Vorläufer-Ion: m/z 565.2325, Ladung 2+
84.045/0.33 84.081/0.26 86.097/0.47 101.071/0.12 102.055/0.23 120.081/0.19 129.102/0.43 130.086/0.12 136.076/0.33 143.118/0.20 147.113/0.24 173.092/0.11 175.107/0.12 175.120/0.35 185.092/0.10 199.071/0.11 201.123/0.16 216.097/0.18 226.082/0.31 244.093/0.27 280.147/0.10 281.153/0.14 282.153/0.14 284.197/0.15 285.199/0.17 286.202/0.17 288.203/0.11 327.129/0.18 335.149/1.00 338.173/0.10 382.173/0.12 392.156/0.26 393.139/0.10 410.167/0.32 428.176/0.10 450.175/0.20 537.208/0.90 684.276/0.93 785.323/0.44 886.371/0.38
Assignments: 175.120 -> y1+; 335.149 -> y2+; 450.175 -> y3+; 537.208 -> y4+; 684.276 -> y5+; 785.323 -> y6+; 886.371 -> y7+; 244.093 -> b2+; 226.082 -> b2-H2O+; 327.129 -> b3-H2O+; 428.176 -> b4-H2O+; 102.055 -> a1+; 216.097 -> a2+; 84.045 -> imm. E-H2O; 120.081 -> imm. F
Possible sequences:
* ENTTFSDC[+57.0215]R [99%]
Chemical formula: C44H68N14O19S | Calculated monoisotopic mass: 1128.4506 Da | Error: -0.1 ppm | Intensity explained: 56% | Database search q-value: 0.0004 | Precursor neutral mass: 1128.450 Da | Residues the ladder does not order: E1-N2

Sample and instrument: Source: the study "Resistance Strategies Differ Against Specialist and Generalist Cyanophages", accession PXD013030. Experimental condition: organism: Synechococcus; treatment: cyanophage infection. Digestion of the proteins employed trypsin. The instrument in this experiment was Q Exactive; ions were fragmented by HCD.